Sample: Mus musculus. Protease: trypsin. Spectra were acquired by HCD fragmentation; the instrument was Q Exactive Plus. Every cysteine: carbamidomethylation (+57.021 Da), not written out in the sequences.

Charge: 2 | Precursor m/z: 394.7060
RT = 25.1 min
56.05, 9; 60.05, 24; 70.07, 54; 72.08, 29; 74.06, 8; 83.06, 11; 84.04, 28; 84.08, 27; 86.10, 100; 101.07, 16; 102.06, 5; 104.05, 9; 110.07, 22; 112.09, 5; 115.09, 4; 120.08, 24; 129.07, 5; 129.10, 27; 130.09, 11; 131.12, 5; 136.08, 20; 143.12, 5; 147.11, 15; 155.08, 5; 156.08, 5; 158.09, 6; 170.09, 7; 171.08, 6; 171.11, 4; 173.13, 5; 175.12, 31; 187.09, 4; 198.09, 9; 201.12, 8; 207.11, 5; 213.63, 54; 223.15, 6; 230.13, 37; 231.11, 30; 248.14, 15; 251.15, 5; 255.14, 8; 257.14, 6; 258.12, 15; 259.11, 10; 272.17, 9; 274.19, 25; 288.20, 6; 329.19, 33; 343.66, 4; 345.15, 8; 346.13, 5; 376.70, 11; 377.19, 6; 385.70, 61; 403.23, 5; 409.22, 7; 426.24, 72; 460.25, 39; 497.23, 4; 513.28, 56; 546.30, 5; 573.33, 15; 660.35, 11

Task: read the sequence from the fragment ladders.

Taking the precursor at m/z 394.7060 with its charge of 2+, we get a neutral mass of 787.397 Da.

y series, read from the C-terminus, starting from water plus a proton (19.018):
y1 175.12: +156.10 = R
y2 272.17: +97.05 = P
y3 329.19: +57.02 = G
y4 426.24: +97.05 = P
y5 513.28: +87.04 = S
y6 660.35: +147.07 = F
From the end of the y ladder to the whole peptide (MH+): 128.05 = Q

With a calculated mass of 787.398 Da, QFSPGPR is the matched peptide.

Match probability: 99%
Labelled peaks:
- 60.05: imm. S
- 70.07: imm. P
- 84.04: imm. Q-NH3
- 101.07: a1
- 112.09: imm. R-NH3
- 120.08: imm. F
- 155.08: int. PG
- 158.09: y1-NH3
- 175.12: y1
- 213.63: y4^2
- 248.14: a2
- 255.14: y2-NH3
- 257.14: y5^2
- 258.12: b2-H2O
- 259.11: b2-NH3
- 272.17: y2
- 329.19: y3
- 345.15: b3-H2O
- 346.13: b3-NH3
- 385.70: parent-H2O^2
- 409.22: y4-NH3
- 426.24: y4
- 513.28: y5
- 660.35: y6